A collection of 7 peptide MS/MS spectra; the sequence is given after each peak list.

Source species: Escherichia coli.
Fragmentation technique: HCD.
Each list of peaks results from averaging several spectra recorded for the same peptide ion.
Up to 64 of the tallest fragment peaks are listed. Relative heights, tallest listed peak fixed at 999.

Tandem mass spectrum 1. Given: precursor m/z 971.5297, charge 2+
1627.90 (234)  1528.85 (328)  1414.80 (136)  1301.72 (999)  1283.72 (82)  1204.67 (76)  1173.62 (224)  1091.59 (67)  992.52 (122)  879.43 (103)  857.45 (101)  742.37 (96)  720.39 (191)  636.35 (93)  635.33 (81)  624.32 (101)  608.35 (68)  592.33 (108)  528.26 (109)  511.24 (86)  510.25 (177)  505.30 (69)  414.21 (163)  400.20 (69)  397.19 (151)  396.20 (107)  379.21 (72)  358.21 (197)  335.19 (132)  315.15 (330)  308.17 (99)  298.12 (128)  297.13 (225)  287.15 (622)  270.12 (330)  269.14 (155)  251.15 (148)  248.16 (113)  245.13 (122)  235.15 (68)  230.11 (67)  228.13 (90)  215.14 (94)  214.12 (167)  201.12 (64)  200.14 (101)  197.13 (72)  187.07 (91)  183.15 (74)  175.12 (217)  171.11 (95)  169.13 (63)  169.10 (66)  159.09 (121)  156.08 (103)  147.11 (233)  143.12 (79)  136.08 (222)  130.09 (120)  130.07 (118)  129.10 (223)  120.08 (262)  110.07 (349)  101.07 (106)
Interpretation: QWVNLPLVLHGASGLSTK plus a sodium ion in place of a proton (+21.982 Da), site not determined
Posterior probability: 99%
Source protein: D-tagatose-1,6-bisphosphate aldolase subunit GatY (gatY, P0C8J6)
Peak identities:
1627.90 (234) [y_16]  1528.85 (328) [y_15]  1414.80 (136) [y_14]  1301.72 (999) [y_13]  1283.72 (82) [y_13-H2O]  1204.67 (76) [y_12]  1173.62 (224) [none]  1091.59 (67) [y_11]  992.52 (122) [y_10]  879.43 (103) [y_9]  857.45 (101) [none]  742.37 (96) [y_8]  720.39 (191) [b_6-H2O]  636.35 (93) [none]  635.33 (81) [none]  624.32 (101) [b_5-NH3]  608.35 (68) [none]  592.33 (108) [b_10-NH3^2+]  528.26 (109) [b_4]  511.24 (86) [b_4-NH3]  510.25 (177) [b_4-H2O]  505.30 (69) [none]  414.21 (163) [b_3]  400.20 (69) [int(WVN)]  397.19 (151) [b_3-NH3]  396.20 (107) [b_3-H2O]  379.21 (72) [int(LHGA)]  358.21 (197) [none]  335.19 (132) [none]  315.15 (330) [b_2]  308.17 (99) [int(LHG)]  298.12 (128) [b_2-NH3]  297.13 (225) [b_2-H2O]  287.15 (622) [a_2]  270.12 (330) [none]  269.14 (155) [none]  251.15 (148) [int(LH)]  248.16 (113) [none]  245.13 (122) [none]  235.15 (68) [none]  230.11 (67) [none]  228.13 (90) [int(NL)]  215.14 (94) [none]  214.12 (167) [int(VN)]  201.12 (64) [int(LS)]  200.14 (101) [int(NL-CO)]  197.13 (72) [none]  187.07 (91) [none]  183.15 (74) [none]  175.12 (217) [none]  171.11 (95) [int(GL)]  169.13 (63) [none]  169.10 (66) [y_1]  159.09 (121) [imm. W]  156.08 (103) [none]  147.11 (233) [none]  143.12 (79) [int(GL-CO)]  136.08 (222) [none]  130.09 (120) [none]  130.07 (118) [none]  129.10 (223) [none]  120.08 (262) [none]  110.07 (349) [imm. H]  101.07 (106) [a_1]

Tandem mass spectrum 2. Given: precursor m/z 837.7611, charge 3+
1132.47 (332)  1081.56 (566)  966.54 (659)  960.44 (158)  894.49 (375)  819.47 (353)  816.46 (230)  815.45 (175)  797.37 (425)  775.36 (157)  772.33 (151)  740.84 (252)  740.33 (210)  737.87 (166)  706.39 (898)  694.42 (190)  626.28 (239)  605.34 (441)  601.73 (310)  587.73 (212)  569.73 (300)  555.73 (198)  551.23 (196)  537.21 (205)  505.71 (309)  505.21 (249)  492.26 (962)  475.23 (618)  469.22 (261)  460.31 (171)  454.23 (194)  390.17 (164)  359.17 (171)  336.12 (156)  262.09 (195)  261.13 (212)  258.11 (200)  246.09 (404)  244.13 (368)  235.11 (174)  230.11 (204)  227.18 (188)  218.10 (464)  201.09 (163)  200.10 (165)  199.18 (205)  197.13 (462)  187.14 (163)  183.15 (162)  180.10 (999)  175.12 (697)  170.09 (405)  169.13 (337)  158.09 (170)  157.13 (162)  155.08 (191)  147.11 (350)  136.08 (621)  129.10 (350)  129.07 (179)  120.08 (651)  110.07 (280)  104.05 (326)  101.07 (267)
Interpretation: LMEQITTS[Propionyl]DELIDFLTLPGYR
Posterior probability: 90%
Bond coverage: 7 of 20
Source protein: Malate synthase A (aceB, P08997)
Peak identities:
1132.47 (332) [none]  1081.56 (566) [y_9]  966.54 (659) [y_8]  960.44 (158) [none]  894.49 (375) [none]  819.47 (353) [y_7]  816.46 (230) [none]  815.45 (175) [none]  797.37 (425) [none]  775.36 (157) [none]  772.33 (151) [none]  740.84 (252) [none]  740.33 (210) [none]  737.87 (166) [none]  706.39 (898) [y_6]  694.42 (190) [none]  626.28 (239) [none]  605.34 (441) [y_5]  601.73 (310) [none]  587.73 (212) [none]  569.73 (300) [none]  555.73 (198) [none]  551.23 (196) [none]  537.21 (205) [none]  505.71 (309) [none]  505.21 (249) [none]  492.26 (962) [y_4]  475.23 (618) [y_4-NH3]  469.22 (261) [none]  460.31 (171) [none]  454.23 (194) [none]  390.17 (164) [none]  359.17 (171) [none]  336.12 (156) [none]  262.09 (195) [none]  261.13 (212) [none]  258.11 (200) [none]  246.09 (404) [none]  244.13 (368) [none]  235.11 (174) [none]  230.11 (204) [none]  227.18 (188) [none]  218.10 (464) [none]  201.09 (163) [none]  200.10 (165) [none]  199.18 (205) [none]  197.13 (462) [none]  187.14 (163) [none]  183.15 (162) [none]  180.10 (999) [none]  175.12 (697) [y_1]  170.09 (405) [none]  169.13 (337) [none]  158.09 (170) [y_1-NH3]  157.13 (162) [none]  155.08 (191) [none]  147.11 (350) [none]  136.08 (621) [imm. Y]  129.10 (350) [none]  129.07 (179) [none]  120.08 (651) [imm. F]  110.07 (280) [none]  104.05 (326) [imm. M]  101.07 (267) [imm. Q]

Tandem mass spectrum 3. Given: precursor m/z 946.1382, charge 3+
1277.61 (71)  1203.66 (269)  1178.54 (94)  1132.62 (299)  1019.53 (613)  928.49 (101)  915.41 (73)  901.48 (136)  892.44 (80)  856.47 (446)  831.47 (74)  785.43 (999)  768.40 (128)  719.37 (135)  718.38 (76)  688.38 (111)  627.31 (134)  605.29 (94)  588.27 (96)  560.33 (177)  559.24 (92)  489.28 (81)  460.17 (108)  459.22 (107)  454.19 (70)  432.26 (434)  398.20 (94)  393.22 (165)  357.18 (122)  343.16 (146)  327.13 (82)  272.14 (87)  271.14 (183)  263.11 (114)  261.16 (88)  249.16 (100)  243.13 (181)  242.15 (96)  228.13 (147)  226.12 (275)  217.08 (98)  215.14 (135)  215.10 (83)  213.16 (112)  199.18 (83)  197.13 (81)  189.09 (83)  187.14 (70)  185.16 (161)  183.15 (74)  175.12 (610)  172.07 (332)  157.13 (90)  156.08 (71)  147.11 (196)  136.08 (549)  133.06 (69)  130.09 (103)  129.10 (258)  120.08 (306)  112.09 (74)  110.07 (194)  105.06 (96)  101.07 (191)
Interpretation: IENTFLSEDQ[Deamidated]VDQLALYAPQATVNR
Posterior probability: 85%
Close rivals: IENTFLSEDQVDQ[Deamidated]LALYAPQATVNR (confidence 5%); IEN[Deamidated]TFLSEDQVDQLALYAPQATVNR (confidence 5%)
Bond coverage: 15 of 24
Source protein: Aspartate carbamoyltransferase regulatory chain (pyrI, P0A7F3)
Peak identities (best match):
1277.61 (71) [b_11]  1203.66 (269) [y_11]  1178.54 (94) [b_10]  1132.62 (299) [y_10]  1019.53 (613) [y_9]  928.49 (101) [none]  915.41 (73) [none]  901.48 (136) [none]  892.44 (80) [none]  856.47 (446) [y_8]  831.47 (74) [none]  785.43 (999) [y_7]  768.40 (128) [y_7-NH3]  719.37 (135) [none]  718.38 (76) [b_6]  688.38 (111) [y_6]  627.31 (134) [none]  605.29 (94) [b_5]  588.27 (96) [b_5-NH3]  560.33 (177) [y_5]  559.24 (92) [none]  489.28 (81) [y_4]  460.17 (108) [none]  459.22 (107) [none]  454.19 (70) [none]  432.26 (434) [none]  398.20 (94) [int(PQAT)]  393.22 (165) [y_7^2+]  357.18 (122) [b_3]  343.16 (146) [int(VDQ)]  327.13 (82) [none]  272.14 (87) [y_2-NH3]  271.14 (183) [none]  263.11 (114) [none]  261.16 (88) [int(FL)]  249.16 (100) [none]  243.13 (181) [b_2]  242.15 (96) [int(QL)]  228.13 (147) [none]  226.12 (275) [int(PQ)]  217.08 (98) [int(SE)]  215.14 (135) [a_2]  215.10 (83) [int(VD)]  213.16 (112) [none]  199.18 (83) [none]  197.13 (81) [none]  189.09 (83) [int(SE-CO)]  187.14 (70) [none]  185.16 (161) [none]  183.15 (74) [none]  175.12 (610) [y_1]  172.07 (332) [none]  157.13 (90) [none]  156.08 (71) [none]  147.11 (196) [none]  136.08 (549) [imm. Y]  133.06 (69) [none]  130.09 (103) [none]  129.10 (258) [none]  120.08 (306) [imm. F]  112.09 (74) [imm. R-NH3]  110.07 (194) [none]  105.06 (96) [none]  101.07 (191) [imm. Q]

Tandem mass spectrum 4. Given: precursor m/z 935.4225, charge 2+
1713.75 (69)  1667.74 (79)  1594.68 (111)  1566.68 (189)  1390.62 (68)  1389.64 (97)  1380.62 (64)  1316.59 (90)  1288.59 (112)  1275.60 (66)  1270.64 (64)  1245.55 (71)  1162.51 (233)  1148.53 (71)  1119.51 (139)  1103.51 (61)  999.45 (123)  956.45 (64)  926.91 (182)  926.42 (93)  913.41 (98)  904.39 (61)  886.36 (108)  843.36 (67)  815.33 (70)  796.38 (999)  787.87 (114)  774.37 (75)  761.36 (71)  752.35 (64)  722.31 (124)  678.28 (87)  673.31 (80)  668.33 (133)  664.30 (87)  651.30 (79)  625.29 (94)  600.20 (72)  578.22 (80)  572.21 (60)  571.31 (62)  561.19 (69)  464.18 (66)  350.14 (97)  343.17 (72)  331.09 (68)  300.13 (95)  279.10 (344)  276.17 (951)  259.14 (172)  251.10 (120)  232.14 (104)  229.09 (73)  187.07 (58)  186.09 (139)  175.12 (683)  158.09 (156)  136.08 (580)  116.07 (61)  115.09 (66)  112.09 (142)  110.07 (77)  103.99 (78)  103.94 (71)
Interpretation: YDANNIYLAANYGETR, carrying a sodium ion in place of a proton (+21.982 Da) at an undetermined site
Posterior probability: 90%
Source protein: Outer membrane porin F (ompF, P02931)
Peak identities:
1713.75 (69) [none]  1667.74 (79) [none]  1594.68 (111) [b_14]  1566.68 (189) [a_14]  1390.62 (68) [none]  1389.64 (97) [none]  1380.62 (64) [none]  1316.59 (90) [none]  1288.59 (112) [none]  1275.60 (66) [none]  1270.64 (64) [y_11]  1245.55 (71) [b_11]  1162.51 (233) [none]  1148.53 (71) [none]  1119.51 (139) [none]  1103.51 (61) [none]  999.45 (123) [none]  956.45 (64) [none]  926.91 (182) [prec-NH3^2+]  926.42 (93) [prec-H2O^2+]  913.41 (98) [none]  904.39 (61) [none]  886.36 (108) [none]  843.36 (67) [none]  815.33 (70) [none]  796.38 (999) [none]  787.87 (114) [none]  774.37 (75) [none]  761.36 (71) [none]  752.35 (64) [none]  722.31 (124) [y_6-NH3]  678.28 (87) [none]  673.31 (80) [none]  668.33 (133) [none]  664.30 (87) [none]  651.30 (79) [none]  625.29 (94) [y_5]  600.20 (72) [b_5]  578.22 (80) [none]  572.21 (60) [a_5]  571.31 (62) [none]  561.19 (69) [none]  464.18 (66) [int(NYGE)]  350.14 (97) [int(YGE)]  343.17 (72) [none]  331.09 (68) [none]  300.13 (95) [int(ANN)]  279.10 (344) [none]  276.17 (951) [y_2]  259.14 (172) [y_2-NH3]  251.10 (120) [none]  232.14 (104) [none]  229.09 (73) [none]  187.07 (58) [none]  186.09 (139) [none]  175.12 (683) [y_1]  158.09 (156) [y_1-NH3]  136.08 (580) [imm. Y]  116.07 (61) [none]  115.09 (66) [none]  112.09 (142) [imm. R-NH3]  110.07 (77) [none]  103.99 (78) [none]  103.94 (71) [none]

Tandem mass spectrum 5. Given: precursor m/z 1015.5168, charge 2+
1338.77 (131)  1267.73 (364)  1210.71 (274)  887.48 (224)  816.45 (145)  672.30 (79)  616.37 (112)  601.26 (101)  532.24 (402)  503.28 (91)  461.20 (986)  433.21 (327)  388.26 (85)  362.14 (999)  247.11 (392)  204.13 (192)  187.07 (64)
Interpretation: [Formyl]-FADVAC[Carbamidomethyl]AGPLLAAELDALGK
Posterior probability: 99%
Bond coverage: 13 of 19
Source protein: Phosphoglycerate kinase (pgk, P0A799)
Peak identities:
1338.77 (131) [y_14]  1267.73 (364) [y_13]  1210.71 (274) [y_12]  887.48 (224) [y_9]  816.45 (145) [y_8]  672.30 (79) [none]  616.37 (112) [y_6]  601.26 (101) [none]  532.24 (402) [b_5]  503.28 (91) [y_5]  461.20 (986) [b_4]  433.21 (327) [a_4]  388.26 (85) [y_4]  362.14 (999) [b_3]  247.11 (392) [b_2]  204.13 (192) [y_2]  187.07 (64) [int(AD)]

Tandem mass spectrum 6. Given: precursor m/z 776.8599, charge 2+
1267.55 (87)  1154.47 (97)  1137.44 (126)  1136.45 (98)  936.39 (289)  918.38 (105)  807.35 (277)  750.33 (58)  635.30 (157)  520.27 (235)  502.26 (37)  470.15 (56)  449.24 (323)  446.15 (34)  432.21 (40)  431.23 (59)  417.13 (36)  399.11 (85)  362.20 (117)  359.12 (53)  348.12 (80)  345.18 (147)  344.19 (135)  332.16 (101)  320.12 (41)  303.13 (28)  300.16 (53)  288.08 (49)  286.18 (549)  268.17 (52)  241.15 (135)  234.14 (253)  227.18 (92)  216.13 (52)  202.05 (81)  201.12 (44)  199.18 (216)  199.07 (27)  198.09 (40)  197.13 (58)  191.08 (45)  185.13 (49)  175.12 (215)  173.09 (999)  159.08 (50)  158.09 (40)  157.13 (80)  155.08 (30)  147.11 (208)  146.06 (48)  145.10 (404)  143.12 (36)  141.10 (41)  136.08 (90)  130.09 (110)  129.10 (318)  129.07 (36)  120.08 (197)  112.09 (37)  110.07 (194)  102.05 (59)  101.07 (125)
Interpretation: TAIIW[Dioxidation]EGDDASQSK
Posterior probability: 99%
Bond coverage: 12 of 13
Source protein: Acetyl-coenzyme A synthetase (acs, P27550)
Peak identities:
1267.55 (87) [y_11]  1154.47 (97) [y_10]  1137.44 (126) [y_10-NH3]  1136.45 (98) [y_10-H2O]  936.39 (289) [y_9]  918.38 (105) [y_9-H2O]  807.35 (277) [y_8]  750.33 (58) [y_7]  635.30 (157) [y_6]  520.27 (235) [y_5]  502.26 (37) [y_5-H2O]  470.15 (56) [none]  449.24 (323) [y_4]  446.15 (34) [none]  432.21 (40) [y_4-NH3]  431.23 (59) [y_4-H2O]  417.13 (36) [int(EGDD)]  399.11 (85) [none]  362.20 (117) [y_3]  359.12 (53) [int(GDDA)]  348.12 (80) [int(W[Dioxidation]E)]  345.18 (147) [y_3-NH3]  344.19 (135) [y_3-H2O]  332.16 (101) [int(IW[Dioxidation])]  320.12 (41) [int(W[Dioxidation]E-CO)]  303.13 (28) [int(SQS)]  300.16 (53) [none]  288.08 (49) [int(GDD)]  286.18 (549) [b_3]  268.17 (52) [b_3-H2O]  241.15 (135) [none]  234.14 (253) [y_2]  227.18 (92) [int(II)]  216.13 (52) [y_2-H2O]  202.05 (81) [none]  201.12 (44) [none]  199.18 (216) [int(II-CO)]  199.07 (27) [none]  198.09 (40) [none]  197.13 (58) [none]  191.08 (45) [none]  185.13 (49) [int(AI)]  175.12 (215) [none]  173.09 (999) [b_2]  159.08 (50) [int(AS)]  158.09 (40) [none]  157.13 (80) [int(AI-CO)]  155.08 (30) [b_2-H2O]  147.11 (208) [y_1]  146.06 (48) [none]  145.10 (404) [a_2]  143.12 (36) [none]  141.10 (41) [none]  136.08 (90) [none]  130.09 (110) [y_1-NH3]  129.10 (318) [y_1-H2O]  129.07 (36) [none]  120.08 (197) [none]  112.09 (37) [none]  110.07 (194) [none]  102.05 (59) [imm. E]  101.07 (125) [imm. Q]

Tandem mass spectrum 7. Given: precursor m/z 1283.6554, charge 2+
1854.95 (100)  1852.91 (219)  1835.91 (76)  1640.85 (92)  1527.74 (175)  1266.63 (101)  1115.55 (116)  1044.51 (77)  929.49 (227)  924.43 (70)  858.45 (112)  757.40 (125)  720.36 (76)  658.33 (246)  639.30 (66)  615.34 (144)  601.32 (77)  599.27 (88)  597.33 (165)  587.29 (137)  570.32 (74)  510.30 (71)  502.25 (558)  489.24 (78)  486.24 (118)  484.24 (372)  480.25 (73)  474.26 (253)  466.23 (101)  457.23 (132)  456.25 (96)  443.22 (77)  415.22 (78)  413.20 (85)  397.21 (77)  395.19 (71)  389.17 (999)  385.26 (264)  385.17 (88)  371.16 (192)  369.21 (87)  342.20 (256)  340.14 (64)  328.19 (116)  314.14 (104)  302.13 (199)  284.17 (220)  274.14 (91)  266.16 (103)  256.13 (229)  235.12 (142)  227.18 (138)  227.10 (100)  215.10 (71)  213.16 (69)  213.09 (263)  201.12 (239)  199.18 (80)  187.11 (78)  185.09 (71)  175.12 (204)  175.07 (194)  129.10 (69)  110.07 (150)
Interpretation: SSVDILVPDLPESVADATVATW[Oxidation]HK
Posterior probability: 99%
Bond coverage: 17 of 23
Source protein: Dihydrolipoyllysine-residue succinyltransferase component of 2-oxoglutarate dehydrogenase complex (sucB, P0AFG6)
Peak identities:
1854.95 (100) [none]  1852.91 (219) [y_17]  1835.91 (76) [none]  1640.85 (92) [y_15]  1527.74 (175) [y_14]  1266.63 (101) [none]  1115.55 (116) [y_10]  1044.51 (77) [y_9]  929.49 (227) [y_8]  924.43 (70) [none]  858.45 (112) [y_7]  757.40 (125) [y_6]  720.36 (76) [none]  658.33 (246) [y_5]  639.30 (66) [int(PDLPES)]  615.34 (144) [b_6]  601.32 (77) [none]  599.27 (88) [int(PESVAD)]  597.33 (165) [b_6-H2O]  587.29 (137) [y_4]  570.32 (74) [none]  510.30 (71) [none]  502.25 (558) [b_5]  489.24 (78) [none]  486.24 (118) [y_3]  484.24 (372) [b_5-H2O]  480.25 (73) [none]  474.26 (253) [a_5]  466.23 (101) [none]  457.23 (132) [none]  456.25 (96) [none]  443.22 (77) [none]  415.22 (78) [int(SVDI)]  413.20 (85) [int(PESV)]  397.21 (77) [none]  395.19 (71) [none]  389.17 (999) [b_4]  385.26 (264) [none]  385.17 (88) [none]  371.16 (192) [b_4-H2O]  369.21 (87) [none]  342.20 (256) [int(DIL)]  340.14 (64) [int(W[Oxidation]H)]  328.19 (116) [int(VDI)]  314.14 (104) [int(PES)]  302.13 (199) [int(SVD)]  284.17 (220) [y_2]  274.14 (91) [b_3]  266.16 (103) [y_2-H2O]  256.13 (229) [b_3-H2O]  235.12 (142) [none]  227.18 (138) [int(IL)]  227.10 (100) [int(PE)]  215.10 (71) [int(VD)]  213.16 (69) [int(LV)]  213.09 (263) [int(PD)]  201.12 (239) [int(TV)]  199.18 (80) [int(IL-CO)]  187.11 (78) [int(SV)]  185.09 (71) [int(PD-CO)]  175.12 (204) [none]  175.07 (194) [b_2]  129.10 (69) [y_1-H2O]  110.07 (150) [imm. H]